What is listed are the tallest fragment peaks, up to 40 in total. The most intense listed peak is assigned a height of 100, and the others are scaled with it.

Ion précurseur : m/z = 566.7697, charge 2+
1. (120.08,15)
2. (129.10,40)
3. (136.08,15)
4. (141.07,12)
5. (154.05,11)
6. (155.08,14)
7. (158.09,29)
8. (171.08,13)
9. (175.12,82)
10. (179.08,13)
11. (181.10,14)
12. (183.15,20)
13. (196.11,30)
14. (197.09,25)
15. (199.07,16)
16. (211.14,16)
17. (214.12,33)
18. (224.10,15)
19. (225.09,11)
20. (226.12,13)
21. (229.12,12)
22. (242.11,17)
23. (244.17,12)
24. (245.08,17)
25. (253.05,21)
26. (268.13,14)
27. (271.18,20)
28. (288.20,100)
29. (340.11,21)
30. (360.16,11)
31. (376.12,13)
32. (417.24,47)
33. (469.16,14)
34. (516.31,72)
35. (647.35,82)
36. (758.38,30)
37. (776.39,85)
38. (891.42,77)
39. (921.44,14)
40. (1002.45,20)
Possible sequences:
  (+26.02)-NTDEMVELR 85%
PTMs: an acetaldehyde adduct on the N-terminus
Theoretical neutral mass: 1131.5230 Da
Backbone bonds with an ion: 8 of 8
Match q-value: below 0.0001
Organism: Homo sapiens
Marked peaks:
1. (120.08,15) <unknown>
2. (129.10,40) <unknown>
3. (136.08,15) <unknown>
4. (141.07,12) <b1>
5. (154.05,11) <unknown>
6. (155.08,14) <unknown>
7. (158.09,29) <y1-17>
8. (171.08,13) <unknown>
9. (175.12,82) <y1>
10. (179.08,13) <unknown>
11. (181.10,14) <unknown>
12. (183.15,20) <unknown>
13. (196.11,30) <unknown>
14. (197.09,25) <unknown>
15. (199.07,16) <unknown>
16. (211.14,16) <unknown>
17. (214.12,33) <a2>
18. (224.10,15) <b2-18>
19. (225.09,11) <b2-17>
20. (226.12,13) <unknown>
21. (229.12,12) <int(VE)>
22. (242.11,17) <b2>
23. (244.17,12) <unknown>
24. (245.08,17) <int(DE)>
25. (253.05,21) <unknown>
26. (268.13,14) <unknown>
27. (271.18,20) <y2-17>
28. (288.20,100) <y2>
29. (340.11,21) <b3-17>
30. (360.16,11) <int(EMV)>
31. (376.12,13) <int(DEM)>
32. (417.24,47) <y3>
33. (469.16,14) <b4-17>
34. (516.31,72) <y4>
35. (647.35,82) <y5>
36. (758.38,30) <y6-18>
37. (776.39,85) <y6>
38. (891.42,77) <y7>
39. (921.44,14) <unknown>
40. (1002.45,20) <unknown>

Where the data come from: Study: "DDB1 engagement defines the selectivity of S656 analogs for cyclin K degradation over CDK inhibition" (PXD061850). The biological source of the sample is Homo sapiens. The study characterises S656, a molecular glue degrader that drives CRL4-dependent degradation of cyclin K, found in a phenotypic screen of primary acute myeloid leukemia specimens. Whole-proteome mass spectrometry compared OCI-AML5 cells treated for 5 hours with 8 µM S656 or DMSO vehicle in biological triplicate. Recorded for this sample: strain: OCI-AML5; material: cells. The proteins were cleaved with trypsin. Setup: Q Exactive HF, HCD.